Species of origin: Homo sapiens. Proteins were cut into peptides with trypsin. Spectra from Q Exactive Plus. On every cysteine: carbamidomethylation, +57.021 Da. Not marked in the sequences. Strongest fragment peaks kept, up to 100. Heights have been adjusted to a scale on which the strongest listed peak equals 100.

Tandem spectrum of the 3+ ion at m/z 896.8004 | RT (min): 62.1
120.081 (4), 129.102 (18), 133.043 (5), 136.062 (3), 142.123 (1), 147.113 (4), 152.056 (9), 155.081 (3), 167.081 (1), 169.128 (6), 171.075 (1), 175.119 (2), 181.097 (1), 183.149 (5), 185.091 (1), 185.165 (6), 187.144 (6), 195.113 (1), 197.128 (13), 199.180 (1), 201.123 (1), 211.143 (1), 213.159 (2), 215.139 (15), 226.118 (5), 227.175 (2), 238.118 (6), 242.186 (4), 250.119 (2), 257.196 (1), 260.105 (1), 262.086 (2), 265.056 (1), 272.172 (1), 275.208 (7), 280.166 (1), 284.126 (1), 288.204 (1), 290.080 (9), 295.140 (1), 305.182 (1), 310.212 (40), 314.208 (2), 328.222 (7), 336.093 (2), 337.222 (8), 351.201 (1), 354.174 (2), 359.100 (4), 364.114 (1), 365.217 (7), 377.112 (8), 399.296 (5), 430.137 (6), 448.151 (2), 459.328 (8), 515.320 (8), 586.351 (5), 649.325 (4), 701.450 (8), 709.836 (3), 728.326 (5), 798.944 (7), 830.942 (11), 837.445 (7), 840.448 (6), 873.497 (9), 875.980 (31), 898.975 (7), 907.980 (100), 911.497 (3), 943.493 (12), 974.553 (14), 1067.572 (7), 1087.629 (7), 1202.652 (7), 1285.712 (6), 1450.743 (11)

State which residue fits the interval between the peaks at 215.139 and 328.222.
The spacing of 113.083 matches leucine or isoleucine (L/I), whose residue mass is 113.084.

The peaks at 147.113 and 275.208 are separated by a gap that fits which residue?
The step is 128.095; lysine (K) has residue mass 128.095 and matches it.

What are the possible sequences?
* LTLVCESAPGPITM(ox)DLTGDLEALKK - very strong, 99%

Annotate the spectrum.
m/z 129.10: y1-H2O
m/z 133.04: imm C(cam)
m/z 147.11: y1
m/z 155.08: int PG
m/z 183.15: int PI-CO
m/z 185.17: int LV-CO
m/z 187.14: a2
m/z 197.13: b2-H2O
m/z 211.14: int PI
m/z 213.16: int LV
m/z 215.14: b2
m/z 226.12: int APG
m/z 242.19: int LK
m/z 257.20: y2-H2O
m/z 260.11: int VC
m/z 262.09: int CE-CO
m/z 275.21: y2
m/z 290.08: int CE
m/z 310.21: b3-H2O
m/z 314.21: int TLV
m/z 328.22: b3
m/z 359.10: int CES-H2O
m/z 364.11: int TM(ox)D
m/z 365.22: int PGPI
m/z 377.11: int CES
m/z 448.15: int CESA
m/z 459.33: y4
m/z 701.45: y6
m/z 798.94: y15-CH4SO++
m/z 830.94: y15++
m/z 873.50: y8
m/z 875.98: y17-CH4SO++
m/z 898.98: y17-H2O++
m/z 907.98: y17++
m/z 911.50: y18-CH4SO++
m/z 943.49: y18++
m/z 974.55: y9
m/z 1087.63: y10
m/z 1202.65: y11
m/z 1450.74: y13

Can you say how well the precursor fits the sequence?
Computed m/z 896.7993, giving +1.2 ppm error.

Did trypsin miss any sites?
1 missed, following K24.

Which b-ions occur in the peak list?
b2 and b3.